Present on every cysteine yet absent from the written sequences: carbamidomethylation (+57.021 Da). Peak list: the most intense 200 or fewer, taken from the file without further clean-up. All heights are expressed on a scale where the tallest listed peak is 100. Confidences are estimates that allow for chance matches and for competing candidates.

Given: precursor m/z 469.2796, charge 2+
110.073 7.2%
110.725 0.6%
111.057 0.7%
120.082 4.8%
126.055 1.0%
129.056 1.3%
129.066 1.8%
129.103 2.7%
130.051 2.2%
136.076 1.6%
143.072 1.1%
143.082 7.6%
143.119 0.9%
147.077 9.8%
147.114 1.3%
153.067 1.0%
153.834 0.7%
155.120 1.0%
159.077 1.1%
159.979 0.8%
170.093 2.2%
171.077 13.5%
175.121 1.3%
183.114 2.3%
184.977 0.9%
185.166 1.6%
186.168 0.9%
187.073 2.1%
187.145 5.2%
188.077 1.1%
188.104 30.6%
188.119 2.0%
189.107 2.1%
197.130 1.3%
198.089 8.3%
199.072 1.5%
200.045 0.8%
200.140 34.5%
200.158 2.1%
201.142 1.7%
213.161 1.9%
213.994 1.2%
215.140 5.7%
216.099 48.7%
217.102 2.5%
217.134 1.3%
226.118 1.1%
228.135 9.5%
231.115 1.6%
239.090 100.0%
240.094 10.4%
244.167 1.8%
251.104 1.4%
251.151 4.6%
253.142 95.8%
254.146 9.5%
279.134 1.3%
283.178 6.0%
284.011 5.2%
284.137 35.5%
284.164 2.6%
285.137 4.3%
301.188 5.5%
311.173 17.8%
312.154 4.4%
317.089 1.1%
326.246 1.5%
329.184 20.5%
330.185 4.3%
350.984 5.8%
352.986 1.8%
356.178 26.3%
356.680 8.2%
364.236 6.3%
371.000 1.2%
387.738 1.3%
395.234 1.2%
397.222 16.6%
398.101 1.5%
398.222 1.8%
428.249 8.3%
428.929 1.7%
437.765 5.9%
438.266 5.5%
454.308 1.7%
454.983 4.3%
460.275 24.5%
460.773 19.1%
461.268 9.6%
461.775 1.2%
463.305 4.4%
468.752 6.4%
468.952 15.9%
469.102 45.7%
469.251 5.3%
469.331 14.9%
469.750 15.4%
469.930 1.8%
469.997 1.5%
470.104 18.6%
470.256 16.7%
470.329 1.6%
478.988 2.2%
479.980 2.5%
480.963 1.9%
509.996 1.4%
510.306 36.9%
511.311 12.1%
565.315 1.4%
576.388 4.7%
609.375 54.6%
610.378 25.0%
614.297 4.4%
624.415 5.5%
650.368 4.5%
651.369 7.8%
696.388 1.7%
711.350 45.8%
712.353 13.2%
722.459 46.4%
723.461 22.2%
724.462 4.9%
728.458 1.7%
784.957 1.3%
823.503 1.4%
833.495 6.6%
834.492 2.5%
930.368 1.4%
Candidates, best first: {"NTLVLLHQ": 0.99}
Elemental formula: C42H72N12O12; Calculated monoisotopic mass: 936.5393 Da; Precursor error: +5.7 ppm; Backbone bonds with an ion: 7 of 7; Observed mass: 936.545 Da; Order not shown by the fragments: none
Annotation:
* 147.077 = y(1)
* 284.137 = y(2)
* 397.222 = y(3)
* 510.306 = y(4)
* 609.375 = y(5)
* 722.459 = y(6)
* 823.503 = y(7)
* 216.099 = b(2)
* 329.184 = b(3)
* 428.249 = b(4)
* 129.066 = y(1)-18
* 130.051 = y(1)-17
* 198.089 = b(2)-18
* 199.072 = b(2)-17
* 311.173 = b(3)-18
* 312.154 = b(3)-17
* 188.104 = a(2)
* 301.188 = a(3)
* 460.275 = prec-18^2
* 185.166 = int. LV-28
* 187.145 = int. TL-28
* 197.130 = int. TL-18
* 213.161 = int. LV
* 215.140 = int. TL
* 251.151 = int. LH
* 326.246 = int. LVL
* 364.236 = int. LLH
* 463.305 = int. VLLH
* 110.073 = imm. H
* 189.107 = a(2) 13C
* 217.102 = b(2) 13C
* 285.137 = y(2) 13C
* 330.185 = b(3) 13C
* 398.222 = y(3) 13C
* 460.773 = prec-18^2 13C
* 511.311 = y(4) 13C
* 610.378 = y(5) 13C
* 723.461 = y(6) 13C
* 724.462 = y(6) 13C2

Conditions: The sample material stems from Homo sapiens. Fragmentation: HCD.